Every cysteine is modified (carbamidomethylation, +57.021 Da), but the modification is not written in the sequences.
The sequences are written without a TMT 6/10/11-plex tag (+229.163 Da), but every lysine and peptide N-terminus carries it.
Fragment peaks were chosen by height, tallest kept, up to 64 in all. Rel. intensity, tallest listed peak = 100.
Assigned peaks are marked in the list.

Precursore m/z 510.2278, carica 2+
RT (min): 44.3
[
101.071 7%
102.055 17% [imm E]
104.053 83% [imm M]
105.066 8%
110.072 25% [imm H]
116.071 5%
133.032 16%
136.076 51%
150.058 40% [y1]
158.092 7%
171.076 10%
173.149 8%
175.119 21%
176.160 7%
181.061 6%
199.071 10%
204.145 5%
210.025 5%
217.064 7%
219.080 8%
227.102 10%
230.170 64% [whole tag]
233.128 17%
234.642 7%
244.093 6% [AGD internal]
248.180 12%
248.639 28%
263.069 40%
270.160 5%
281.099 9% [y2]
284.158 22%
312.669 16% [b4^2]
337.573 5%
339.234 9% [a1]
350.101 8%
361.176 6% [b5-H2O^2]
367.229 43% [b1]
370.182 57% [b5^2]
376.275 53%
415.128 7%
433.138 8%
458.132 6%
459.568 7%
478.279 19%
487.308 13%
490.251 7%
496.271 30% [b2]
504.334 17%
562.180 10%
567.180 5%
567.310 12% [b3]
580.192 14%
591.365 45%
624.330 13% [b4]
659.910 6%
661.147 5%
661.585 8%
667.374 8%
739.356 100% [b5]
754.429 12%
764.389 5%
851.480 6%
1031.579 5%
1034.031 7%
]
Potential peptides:
#1 HEAGDMM | confident, 99%
Theoretical neutral mass: 1018.4415 Da; Share of listed intensity explained: 46%; Cleavages seen: 6 of 6; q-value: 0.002; Protein match: Cathepsin B (Ctsb, P10605); Cleavage: one end was not made by the enzyme; Residues whose order the peaks leave open: none

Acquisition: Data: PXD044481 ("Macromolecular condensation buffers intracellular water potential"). The biological material was derived from Mus musculus. Recorded for this sample: material: primary lung fibroblasts; tmt channels: control, hypoosmotic, hyperosmotic, low temperature, high temperature (duplicates) mixed in one run. Cleavage enzyme: trypsin. Spectra were recorded on Q Exactive using HCD fragmentation.